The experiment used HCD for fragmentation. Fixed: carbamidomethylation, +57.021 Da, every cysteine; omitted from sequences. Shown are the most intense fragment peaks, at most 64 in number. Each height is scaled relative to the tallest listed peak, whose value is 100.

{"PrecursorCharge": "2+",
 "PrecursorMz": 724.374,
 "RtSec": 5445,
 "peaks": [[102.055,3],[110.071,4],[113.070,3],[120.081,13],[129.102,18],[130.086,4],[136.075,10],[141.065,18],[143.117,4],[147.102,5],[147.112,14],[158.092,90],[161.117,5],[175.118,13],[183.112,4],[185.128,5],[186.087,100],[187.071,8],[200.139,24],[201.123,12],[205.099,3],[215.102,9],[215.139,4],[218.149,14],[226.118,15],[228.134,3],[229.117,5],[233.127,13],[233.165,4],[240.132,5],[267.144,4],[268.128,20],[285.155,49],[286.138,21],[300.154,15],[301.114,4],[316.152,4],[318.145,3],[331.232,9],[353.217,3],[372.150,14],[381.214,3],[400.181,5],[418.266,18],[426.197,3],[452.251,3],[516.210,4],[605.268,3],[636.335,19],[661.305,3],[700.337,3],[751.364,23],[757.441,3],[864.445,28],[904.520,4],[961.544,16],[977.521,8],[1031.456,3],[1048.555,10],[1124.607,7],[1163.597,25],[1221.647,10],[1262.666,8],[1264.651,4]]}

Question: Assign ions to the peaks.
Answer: 147.112 = y1+; 218.149 = y2+; 331.232 = y3+; 418.266 = y4+; 636.335 = y6+; 751.364 = y7+; 864.445 = y8+; 977.521 = y9+; 1048.555 = y10+; 1163.597 = y11+; 1262.666 = y12+; 186.087 = b2+; 285.155 = b3+; 400.181 = b4+; 129.102 = y1-H2O+; 130.086 = y1-NH3+; 200.139 = y2-H2O+; 201.123 = y2-NH3+; 267.144 = b3-H2O+; 268.128 = b3-NH3+; 158.092 = a2+; 185.128 = int. AL; 187.071 = int. DA; 215.102 = int. VD; 229.117 = int. ID; 286.138 = int. AVD; 300.154 = int. DAL; 316.152 = int. IDS

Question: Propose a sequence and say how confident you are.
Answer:
1. NAVDALIDSMSLAK 0.99